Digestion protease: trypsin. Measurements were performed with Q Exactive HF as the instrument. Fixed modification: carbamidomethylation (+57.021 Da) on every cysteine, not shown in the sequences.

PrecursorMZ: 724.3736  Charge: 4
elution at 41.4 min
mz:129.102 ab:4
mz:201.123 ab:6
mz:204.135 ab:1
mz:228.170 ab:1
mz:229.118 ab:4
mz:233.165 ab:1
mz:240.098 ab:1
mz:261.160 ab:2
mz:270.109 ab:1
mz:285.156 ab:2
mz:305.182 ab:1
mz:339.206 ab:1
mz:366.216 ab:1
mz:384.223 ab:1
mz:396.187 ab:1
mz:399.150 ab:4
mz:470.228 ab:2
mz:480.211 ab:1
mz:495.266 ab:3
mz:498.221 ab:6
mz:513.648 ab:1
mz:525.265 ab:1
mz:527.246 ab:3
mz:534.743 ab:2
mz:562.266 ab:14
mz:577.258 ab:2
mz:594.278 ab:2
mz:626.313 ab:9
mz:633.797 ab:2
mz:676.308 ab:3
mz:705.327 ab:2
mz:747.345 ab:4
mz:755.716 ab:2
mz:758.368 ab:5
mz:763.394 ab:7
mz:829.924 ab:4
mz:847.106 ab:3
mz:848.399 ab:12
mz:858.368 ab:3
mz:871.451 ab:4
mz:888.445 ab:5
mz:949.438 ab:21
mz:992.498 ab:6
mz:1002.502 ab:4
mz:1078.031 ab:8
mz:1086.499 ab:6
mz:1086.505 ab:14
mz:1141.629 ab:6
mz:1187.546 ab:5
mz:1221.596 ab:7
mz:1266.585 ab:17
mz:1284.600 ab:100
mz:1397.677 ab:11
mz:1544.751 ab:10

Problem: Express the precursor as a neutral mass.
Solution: 2893.465 Da. Working: subtract the proton mass 1.00728 from the m/z, then multiply by 4.

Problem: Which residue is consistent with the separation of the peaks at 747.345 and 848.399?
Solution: Gap 101.054: threonine (T), residue mass 101.048.

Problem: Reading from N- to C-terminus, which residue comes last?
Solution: K (lysine).

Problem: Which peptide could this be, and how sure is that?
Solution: VEQGVVKPGDEVIFLPTHTTANPCTGK - 0.99

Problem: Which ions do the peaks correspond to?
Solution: 1284.600 = y12, 949.438 = y9, 1266.585 = y12-H2O, 562.266 = y5, 848.399 = y8, 1397.677 = y13, 1544.751 = y14, 1078.031 = y20^2, 992.498 = b10-NH3, 498.221 = internal-PGDEV, 1086.499 = y10, 201.123 = a2, 1187.546 = y11, 399.150 = internal-PGDE, 747.345 = y7, 229.118 = b2, 129.102 = y1-H2O, 676.308 = y6, 633.797 = y12-H2O^2, 285.156 = internal-QGV, 261.160 = internal-IF, 534.743 = y10-H2O^2, 594.278 = y11^2, 384.223 = internal-QGVV, 228.170 = internal-VK, 305.182 = y3, 396.187 = b4-H2O, 233.165 = internal-IF-CO, 270.109 = internal-PGD, 204.135 = y2

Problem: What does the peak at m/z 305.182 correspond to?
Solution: Ion y3 is the peak at m/z 305.182: the last 3 residues (TGK), charge 1+.